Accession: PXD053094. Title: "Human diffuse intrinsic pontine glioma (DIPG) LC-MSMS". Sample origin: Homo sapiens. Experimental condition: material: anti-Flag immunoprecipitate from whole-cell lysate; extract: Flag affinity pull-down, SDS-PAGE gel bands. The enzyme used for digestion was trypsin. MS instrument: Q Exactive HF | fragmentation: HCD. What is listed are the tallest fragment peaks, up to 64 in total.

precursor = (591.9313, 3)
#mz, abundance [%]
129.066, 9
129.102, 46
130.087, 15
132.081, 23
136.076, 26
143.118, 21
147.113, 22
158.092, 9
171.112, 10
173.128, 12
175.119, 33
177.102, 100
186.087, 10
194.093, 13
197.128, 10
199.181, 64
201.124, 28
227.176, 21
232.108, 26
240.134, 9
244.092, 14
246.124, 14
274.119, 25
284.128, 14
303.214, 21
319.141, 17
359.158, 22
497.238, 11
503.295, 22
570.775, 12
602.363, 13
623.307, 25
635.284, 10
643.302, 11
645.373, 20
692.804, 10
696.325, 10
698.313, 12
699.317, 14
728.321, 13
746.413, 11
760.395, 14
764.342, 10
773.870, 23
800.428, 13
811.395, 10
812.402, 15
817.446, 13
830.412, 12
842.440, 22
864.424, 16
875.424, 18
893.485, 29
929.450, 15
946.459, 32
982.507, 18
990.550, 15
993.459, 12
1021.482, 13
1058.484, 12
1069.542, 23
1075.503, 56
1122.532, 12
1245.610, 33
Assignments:
y1-NH3 158.092
y1 175.119
a1 177.102
y2 303.214
b2 319.141
y8 2+ 497.238
y4 503.295
y9 2+ 570.775
y5 602.363
y11 2+ 692.804
y12-CH4SO 2+ 696.325
y12 2+ 728.321
y7-CH4SO 800.428
y7 864.424
y8 993.459
y9-H2O 1122.532
Peptide matches: {"[Carbamidomethyl]-FNADEFEDM[Oxidation]VAEKR": "70%"}
Neutral mass: 1772.772 Da